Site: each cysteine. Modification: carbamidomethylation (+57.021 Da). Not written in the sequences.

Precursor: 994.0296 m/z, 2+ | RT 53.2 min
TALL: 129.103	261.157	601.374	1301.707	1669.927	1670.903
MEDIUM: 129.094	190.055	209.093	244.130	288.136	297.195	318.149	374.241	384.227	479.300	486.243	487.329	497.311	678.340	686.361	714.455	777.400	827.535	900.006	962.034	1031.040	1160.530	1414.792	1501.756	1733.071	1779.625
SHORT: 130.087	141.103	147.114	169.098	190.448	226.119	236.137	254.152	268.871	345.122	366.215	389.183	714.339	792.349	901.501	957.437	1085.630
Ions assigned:
ion	m/z
y1 +K	147.114
y2 +N	261.157
y3 +I	374.241
y4 +L	487.329
y5 +N	601.374
y6 +L	714.455
y7 +L	827.535
y9 +EE	1085.630
y11 +SE	1301.707
y12 +I	1414.792
y15 +PAS	1669.927
b1 +(+42.01)-M(+15.99)	190.055
b2 +K	318.149
b4 +PA	486.243
b6 +SI	686.361
b10	1160.530
y1-H2O	129.103
y1-NH3	130.087
y2-NH3	244.130
b2-CH4SO	254.152
parent-CH4SO++	962.034
int. PA-CO	141.103
int. PA	169.098
int. KPA	297.195
int. KPAS	384.227
Likeliest peptide: (+42.01)-M(+15.99)KPASISEEELLNLINK (99%)
Formula: C86H147N21O30S
Calculated mass: 1986.0343 Da
Error: +5.2 ppm
Protein: Bifunctional methylenetetrahydrofolate dehydrogenase/cyclohydrolase, mitochondrial (MTHFD2, P13995)
Observed mass: 1986.045 Da

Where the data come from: The sample was prepared from Homo sapiens. Peptide fragmentation: HCD.